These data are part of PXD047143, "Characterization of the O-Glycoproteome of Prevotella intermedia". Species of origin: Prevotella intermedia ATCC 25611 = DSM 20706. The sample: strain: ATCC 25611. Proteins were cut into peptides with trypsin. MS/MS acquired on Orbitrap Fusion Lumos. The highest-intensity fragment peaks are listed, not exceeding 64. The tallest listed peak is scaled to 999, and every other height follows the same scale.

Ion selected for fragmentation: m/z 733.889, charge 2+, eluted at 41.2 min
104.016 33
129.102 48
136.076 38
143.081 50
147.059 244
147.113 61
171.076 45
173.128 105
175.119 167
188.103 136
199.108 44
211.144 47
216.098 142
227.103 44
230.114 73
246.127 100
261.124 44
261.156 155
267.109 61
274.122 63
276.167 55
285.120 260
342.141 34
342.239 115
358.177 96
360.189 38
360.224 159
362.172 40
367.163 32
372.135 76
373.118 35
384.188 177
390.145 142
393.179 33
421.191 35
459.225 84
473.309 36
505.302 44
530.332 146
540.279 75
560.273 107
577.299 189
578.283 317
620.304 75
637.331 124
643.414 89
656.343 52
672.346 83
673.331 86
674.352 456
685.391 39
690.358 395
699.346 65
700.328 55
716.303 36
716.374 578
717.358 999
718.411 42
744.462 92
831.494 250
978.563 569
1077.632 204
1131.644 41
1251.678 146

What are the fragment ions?
y1 = 147.113 | y2 = 261.156 | y3 = 360.224 | y4 = 473.309 | y5 = 530.332 | y6 = 643.414 | y7 = 744.462 | y8 = 831.494 | y9 = 978.563 | y10 = 1077.632 | y11 = 1251.678 | b2 = 216.098 | b3 = 390.145 | y1-H2O = 129.102 | b3-H2O = 372.135 | b3-NH3 = 373.118 | a2 = 188.103 | C[+71.0371]VF internal = 421.191

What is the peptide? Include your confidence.
NTC[+71.0371]VFSTLGIVNK (very likely)

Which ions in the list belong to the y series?
y1, y2, y3, y4, y5, y6, y7, y8, y9, y10 and y11.

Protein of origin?
Hemin-binding protein (PIOMA14_I_1548, A0A0S3UKL2), residues 438 to 450; it is shared, with other genes numbering 9.

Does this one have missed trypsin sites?
None present.

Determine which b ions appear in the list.
b2 and b3.